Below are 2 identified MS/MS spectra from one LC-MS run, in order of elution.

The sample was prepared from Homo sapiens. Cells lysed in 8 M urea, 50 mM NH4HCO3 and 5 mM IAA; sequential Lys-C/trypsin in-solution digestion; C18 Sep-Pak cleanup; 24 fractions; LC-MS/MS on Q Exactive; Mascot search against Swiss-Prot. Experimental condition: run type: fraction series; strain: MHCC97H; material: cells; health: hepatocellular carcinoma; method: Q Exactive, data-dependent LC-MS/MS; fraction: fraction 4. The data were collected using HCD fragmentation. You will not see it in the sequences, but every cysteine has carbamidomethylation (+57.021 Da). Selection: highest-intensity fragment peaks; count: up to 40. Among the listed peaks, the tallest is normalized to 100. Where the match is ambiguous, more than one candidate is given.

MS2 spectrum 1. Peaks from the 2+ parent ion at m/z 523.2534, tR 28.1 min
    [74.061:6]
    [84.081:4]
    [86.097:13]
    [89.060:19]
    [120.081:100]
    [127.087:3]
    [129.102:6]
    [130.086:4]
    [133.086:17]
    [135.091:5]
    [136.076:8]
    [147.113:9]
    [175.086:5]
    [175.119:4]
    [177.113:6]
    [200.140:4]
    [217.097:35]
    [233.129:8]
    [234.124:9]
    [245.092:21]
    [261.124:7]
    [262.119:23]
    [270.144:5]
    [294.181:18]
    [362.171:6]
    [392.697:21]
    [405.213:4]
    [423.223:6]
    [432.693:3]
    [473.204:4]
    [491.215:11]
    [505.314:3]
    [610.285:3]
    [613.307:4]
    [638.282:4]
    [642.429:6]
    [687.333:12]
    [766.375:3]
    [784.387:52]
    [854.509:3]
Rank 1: FNPYTEFK
How sure: 99%
Formula: C51H68N10O14 | From protein: EF-hand domain-containing protein D2 (EFHD2, Q96C19)
What each peak is:
imm. F 120.081
y(6) 784.387
b(2) 262.119
b(2)-NH3 245.092
y(6)++ 392.697
y(2) 294.181
y(5) 687.333
int. PYTE 491.215
a(2) 234.124
y(1) 147.113
imm. Y 136.076
int. PY-CO 233.129
int. PY 261.124
y(1)-H2O 129.102
int. PYT 362.171
imm. T 74.061
y(3) 423.223
imm. K-NH3 84.081
y(1)-NH3 130.086
y(3)-H2O 405.213
int. PYTEF 638.282
y(6)-H2O 766.375

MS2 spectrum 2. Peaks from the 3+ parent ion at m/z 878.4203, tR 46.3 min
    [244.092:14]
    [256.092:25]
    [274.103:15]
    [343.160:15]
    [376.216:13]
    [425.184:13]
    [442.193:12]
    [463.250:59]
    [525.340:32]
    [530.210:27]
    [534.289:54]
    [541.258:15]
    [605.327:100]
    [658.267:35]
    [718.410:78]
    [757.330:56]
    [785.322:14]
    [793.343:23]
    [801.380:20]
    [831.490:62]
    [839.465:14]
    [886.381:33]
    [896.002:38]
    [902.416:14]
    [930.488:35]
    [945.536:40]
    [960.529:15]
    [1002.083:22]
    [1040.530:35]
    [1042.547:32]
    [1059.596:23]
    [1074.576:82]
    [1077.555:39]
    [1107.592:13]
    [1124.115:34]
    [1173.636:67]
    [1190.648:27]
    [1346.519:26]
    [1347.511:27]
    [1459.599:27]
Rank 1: TDPSEQVEGNCEIVNELIAASTQK at M+1
How sure: 90%
Formula: C108H178N30O44S | From protein: SHC SH2 domain-binding protein 1 (SHCBP1, Q8NEM2)
What each peak is:
y(6) 605.327
y(10) 1074.576
y(7) 718.410
y(11) 1173.636
y(8) 831.490
y(4) 463.250
b(7) 757.330
y(5) 534.289
b(6) 658.267
b(8) 886.381
b(12) 13C 1347.511
b(5) 530.210
b(13) 1459.599
b(12) 1346.519
int. PSEQV 541.258
int. VNE 343.160
y(9) 960.529
int. NE 244.092
y(3) 376.216
int. PSEQ 442.193